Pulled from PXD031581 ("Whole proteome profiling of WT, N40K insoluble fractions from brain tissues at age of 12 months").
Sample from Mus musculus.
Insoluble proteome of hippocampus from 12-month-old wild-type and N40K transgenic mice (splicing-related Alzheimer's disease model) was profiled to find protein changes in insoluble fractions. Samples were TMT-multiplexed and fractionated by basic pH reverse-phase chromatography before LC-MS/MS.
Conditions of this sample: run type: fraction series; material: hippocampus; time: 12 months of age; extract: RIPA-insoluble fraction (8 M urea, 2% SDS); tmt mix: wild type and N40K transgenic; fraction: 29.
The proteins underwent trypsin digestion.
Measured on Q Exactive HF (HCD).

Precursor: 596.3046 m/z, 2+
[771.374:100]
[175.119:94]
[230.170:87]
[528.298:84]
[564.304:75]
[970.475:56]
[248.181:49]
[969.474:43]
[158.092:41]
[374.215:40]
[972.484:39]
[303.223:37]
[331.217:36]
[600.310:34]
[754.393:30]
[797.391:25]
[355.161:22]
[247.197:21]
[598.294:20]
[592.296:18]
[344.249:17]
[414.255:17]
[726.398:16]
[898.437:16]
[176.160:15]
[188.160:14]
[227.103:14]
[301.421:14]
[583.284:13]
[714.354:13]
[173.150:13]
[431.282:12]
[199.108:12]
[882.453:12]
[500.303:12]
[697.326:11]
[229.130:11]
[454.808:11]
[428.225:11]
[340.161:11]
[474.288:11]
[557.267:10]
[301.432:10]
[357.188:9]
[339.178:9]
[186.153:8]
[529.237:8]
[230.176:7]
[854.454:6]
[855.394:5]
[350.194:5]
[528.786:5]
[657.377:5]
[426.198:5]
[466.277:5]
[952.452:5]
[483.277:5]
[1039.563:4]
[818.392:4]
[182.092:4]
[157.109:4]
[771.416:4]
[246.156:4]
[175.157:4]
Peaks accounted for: 157.109 = y1-18; 158.092 = y1-17; 175.119 = y1; 229.130 = y2-17; 230.170 = whole tag; 246.156 = y2; 303.223 = a1; 331.217 = b1; 355.161 = internal PEQ; 357.188 = y3-17; 374.215 = y3; 414.255 = b2-64; 426.198 = internal PEQA; 528.298 = b3-64; 564.304 = a3; 583.284 = y5-17; 592.296 = b3; 600.310 = y5; 697.326 = y6-17; 714.354 = y6; 754.393 = b5-64; 797.391 = y7-64; 818.392 = b5; 882.453 = b6-64
Ranking:
1. [TMT6plex]-TM[Oxidation]NPEQAR - high
Molecular formula: C45[13C]4H83N14[15N]O17S; Mass error: +2.5 ppm; Bond coverage: 6 of 7; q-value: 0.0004; Source protein: Metabotropic glutamate receptor 7 (Grm7, Q68ED2); Protein positions: 737-744; Protein's organism: Mus musculus